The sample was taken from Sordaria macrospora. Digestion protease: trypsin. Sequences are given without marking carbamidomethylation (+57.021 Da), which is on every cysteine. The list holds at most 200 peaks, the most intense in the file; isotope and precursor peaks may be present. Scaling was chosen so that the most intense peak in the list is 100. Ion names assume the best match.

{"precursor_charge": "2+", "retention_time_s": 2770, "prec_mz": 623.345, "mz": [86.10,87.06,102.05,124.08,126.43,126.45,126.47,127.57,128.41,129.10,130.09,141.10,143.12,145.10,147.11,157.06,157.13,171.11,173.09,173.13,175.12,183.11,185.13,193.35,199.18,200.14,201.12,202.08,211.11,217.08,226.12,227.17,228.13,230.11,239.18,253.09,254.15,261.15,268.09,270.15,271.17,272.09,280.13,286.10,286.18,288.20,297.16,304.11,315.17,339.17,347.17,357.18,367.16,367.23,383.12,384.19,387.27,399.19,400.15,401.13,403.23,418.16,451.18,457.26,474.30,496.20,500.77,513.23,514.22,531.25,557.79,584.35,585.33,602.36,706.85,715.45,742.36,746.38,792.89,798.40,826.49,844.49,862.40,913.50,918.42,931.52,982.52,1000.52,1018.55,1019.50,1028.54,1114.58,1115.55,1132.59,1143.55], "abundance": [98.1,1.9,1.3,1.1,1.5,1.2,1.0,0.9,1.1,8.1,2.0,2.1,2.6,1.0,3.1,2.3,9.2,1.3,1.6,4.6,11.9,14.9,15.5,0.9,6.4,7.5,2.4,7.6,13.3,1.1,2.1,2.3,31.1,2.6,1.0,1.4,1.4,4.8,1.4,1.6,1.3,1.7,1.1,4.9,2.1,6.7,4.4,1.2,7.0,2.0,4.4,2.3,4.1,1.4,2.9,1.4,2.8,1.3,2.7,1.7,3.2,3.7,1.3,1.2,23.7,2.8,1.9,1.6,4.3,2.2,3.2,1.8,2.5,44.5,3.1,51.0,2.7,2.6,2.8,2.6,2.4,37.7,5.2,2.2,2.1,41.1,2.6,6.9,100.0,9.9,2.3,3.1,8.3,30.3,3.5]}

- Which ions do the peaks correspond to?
  175.12 = y1; 288.20 = y2; 387.27 = y3; 474.30 = y4; 602.36 = y5; 715.45 = y6; 844.49 = y7; 931.52 = y8; 1018.55 = y9; 1132.59 = y10; 228.13 = b2; 315.17 = b3; 271.17 = y2-NH3; 584.35 = y5-H2O; 585.33 = y5-NH3; 457.26 = y8-H2O 2+; 500.77 = y9-H2O 2+; 1114.58 = y10-H2O; 557.79 = y10-H2O 2+; 211.11 = b2-NH3; 297.16 = b3-H2O; 384.19 = b4-H2O; 513.23 = b5-H2O; 514.22 = b5-NH3; 200.14 = a2; 202.08 = NS internal; 217.08 = SE internal; 286.10 = SSE-H2O internal; 304.11 = SSE internal; 418.16 = NSSE internal; 86.10 = Imm-L/I; 87.06 = Imm-N; 102.05 = Imm-E

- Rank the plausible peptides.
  {"INSSEIQSVLR": 0.99}

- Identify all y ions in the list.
  y1, y2, y3, y4, y5, y6, y7, y8, y9 and y10.

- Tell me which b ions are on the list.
  b2 and b3.

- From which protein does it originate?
  Large ribosomal subunit protein uL4 C-terminal domain-containing protein (SMACR_02606, A0A8S9A057), residues 289 to 299.